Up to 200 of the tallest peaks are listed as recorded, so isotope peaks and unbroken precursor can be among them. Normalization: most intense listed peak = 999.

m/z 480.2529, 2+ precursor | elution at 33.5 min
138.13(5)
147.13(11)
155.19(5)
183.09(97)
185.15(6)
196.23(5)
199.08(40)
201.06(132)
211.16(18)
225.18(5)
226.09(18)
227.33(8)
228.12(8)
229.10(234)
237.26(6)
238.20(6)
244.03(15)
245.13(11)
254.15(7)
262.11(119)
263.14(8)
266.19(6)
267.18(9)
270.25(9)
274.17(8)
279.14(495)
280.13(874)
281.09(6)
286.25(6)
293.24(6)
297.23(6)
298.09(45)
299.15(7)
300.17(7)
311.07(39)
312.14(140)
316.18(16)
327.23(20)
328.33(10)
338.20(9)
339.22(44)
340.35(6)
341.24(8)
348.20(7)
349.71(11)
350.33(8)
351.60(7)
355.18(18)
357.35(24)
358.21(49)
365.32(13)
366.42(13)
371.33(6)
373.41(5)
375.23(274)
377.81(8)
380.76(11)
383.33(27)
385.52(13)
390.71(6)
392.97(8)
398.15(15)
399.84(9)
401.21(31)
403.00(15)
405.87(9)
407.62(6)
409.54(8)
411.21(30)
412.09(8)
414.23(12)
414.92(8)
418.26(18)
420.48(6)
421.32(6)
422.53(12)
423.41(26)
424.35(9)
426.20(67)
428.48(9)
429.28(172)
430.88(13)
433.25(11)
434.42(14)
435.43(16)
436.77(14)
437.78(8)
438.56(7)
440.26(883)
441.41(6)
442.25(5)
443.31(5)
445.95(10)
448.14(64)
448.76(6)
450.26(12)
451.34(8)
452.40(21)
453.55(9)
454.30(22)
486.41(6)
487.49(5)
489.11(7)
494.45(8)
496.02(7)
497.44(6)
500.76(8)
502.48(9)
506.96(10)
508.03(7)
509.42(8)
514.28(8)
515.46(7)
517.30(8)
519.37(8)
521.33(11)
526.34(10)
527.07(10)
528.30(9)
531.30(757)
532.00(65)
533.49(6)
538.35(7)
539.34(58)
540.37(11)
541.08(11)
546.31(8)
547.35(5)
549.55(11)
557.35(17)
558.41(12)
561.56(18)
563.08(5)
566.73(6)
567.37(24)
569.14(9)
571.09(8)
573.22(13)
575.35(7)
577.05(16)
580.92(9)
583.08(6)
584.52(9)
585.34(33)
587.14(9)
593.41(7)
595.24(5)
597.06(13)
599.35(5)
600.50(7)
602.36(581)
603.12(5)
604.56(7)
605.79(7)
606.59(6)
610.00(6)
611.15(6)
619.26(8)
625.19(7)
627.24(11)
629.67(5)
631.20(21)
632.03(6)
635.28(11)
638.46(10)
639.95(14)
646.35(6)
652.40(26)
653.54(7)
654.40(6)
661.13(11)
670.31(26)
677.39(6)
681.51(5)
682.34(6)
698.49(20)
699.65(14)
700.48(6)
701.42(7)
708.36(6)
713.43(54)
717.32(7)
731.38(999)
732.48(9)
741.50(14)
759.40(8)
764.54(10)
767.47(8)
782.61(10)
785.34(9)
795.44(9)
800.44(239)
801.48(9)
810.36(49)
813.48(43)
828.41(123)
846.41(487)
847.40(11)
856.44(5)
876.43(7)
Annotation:
262.11	y2 +DK
375.23	y3 +L
531.30	y5 +GV
602.36	y6 +A
731.38	y7 +E
846.41	y8 +S(fo)
229.10	b2 +LS(fo)
429.28	b4 +EA
813.48	b8
713.43	y7-H2O
828.41	y8-H2O
411.21	b4-H2O
567.37	b6-H2O
201.06	a2
401.21	a4
412.09	b4-H2O isotope
732.48	y7 isotope
847.40	y8 isotope
Ranking:
* LS(fo)EAGVLDK, strong
Modified residues: formylation on S2
Elemental formula: C41H70N10O16
Theoretical neutral mass: 958.4971 Da
Precursor mass error: -6.1 ppm
Bonds covered: 7 of 8
Precursor neutral mass: 958.491 Da
Residues the ladder does not order: G5-V6

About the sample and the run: Species listed for the study: Mus musculus and Rattus norvegicus. Conditions of this sample: method: Orbitrap Elite, nanoLC-MS/MS, CID top-10, positive; genotype: wild type; treatment: affinity purification with anti-His-tag antibody. Enzymatic digestion was performed using trypsin. Fragmentation was done with CID. Fragments were measured at unit resolution, so match them within 0.5 m/z.